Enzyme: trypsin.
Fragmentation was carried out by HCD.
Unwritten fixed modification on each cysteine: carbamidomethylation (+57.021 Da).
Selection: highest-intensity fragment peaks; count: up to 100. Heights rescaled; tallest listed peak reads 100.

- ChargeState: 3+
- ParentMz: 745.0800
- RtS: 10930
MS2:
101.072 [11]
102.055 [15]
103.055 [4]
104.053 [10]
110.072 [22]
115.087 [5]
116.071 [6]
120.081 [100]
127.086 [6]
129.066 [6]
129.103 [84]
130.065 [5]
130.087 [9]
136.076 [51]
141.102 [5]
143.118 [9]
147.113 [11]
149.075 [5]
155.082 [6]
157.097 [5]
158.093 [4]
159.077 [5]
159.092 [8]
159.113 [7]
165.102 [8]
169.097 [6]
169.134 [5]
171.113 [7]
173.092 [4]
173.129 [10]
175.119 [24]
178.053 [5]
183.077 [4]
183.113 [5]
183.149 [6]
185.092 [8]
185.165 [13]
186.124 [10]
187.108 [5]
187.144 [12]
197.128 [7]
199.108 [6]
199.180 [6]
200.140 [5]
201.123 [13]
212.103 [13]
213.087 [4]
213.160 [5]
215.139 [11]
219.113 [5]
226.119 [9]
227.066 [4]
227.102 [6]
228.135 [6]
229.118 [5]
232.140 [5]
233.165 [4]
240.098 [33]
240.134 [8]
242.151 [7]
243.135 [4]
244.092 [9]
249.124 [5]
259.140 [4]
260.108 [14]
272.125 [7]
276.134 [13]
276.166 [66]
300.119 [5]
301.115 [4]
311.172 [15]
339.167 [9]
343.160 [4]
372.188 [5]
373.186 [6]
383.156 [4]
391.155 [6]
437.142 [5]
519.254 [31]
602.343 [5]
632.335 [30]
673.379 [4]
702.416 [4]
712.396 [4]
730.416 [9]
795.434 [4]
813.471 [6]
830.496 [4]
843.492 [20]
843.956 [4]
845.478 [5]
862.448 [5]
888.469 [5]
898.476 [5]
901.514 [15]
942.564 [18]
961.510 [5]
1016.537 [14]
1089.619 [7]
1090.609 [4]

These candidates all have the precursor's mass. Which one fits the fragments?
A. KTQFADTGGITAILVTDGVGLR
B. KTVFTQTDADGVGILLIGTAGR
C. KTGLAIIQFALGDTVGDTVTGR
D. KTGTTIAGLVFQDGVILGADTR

D; KTGTTIAGLVFQDGVILGADTR. Matched b and y ions per candidate: 1 for A, 2 for B, 2 for C and 12 for D.

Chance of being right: 99%
Labelled peaks: 101.072 imm. Q, 120.081 imm. F, 158.093 y1-NH3, 175.119 y1, 242.151 internal IAG, 244.092 internal GAD, 259.140 y2-NH3, 272.125 internal DGV, 276.166 y2, 301.115 internal QDG, 373.186 y3-H2O, 519.254 y5, 602.343 b6, 632.335 y6, 673.379 b7, 702.416 a8, 712.396 b8-H2O, 730.416 b8, 843.492 b9, 901.514 y9, 942.564 b10, 1016.537 y10, 1089.619 b11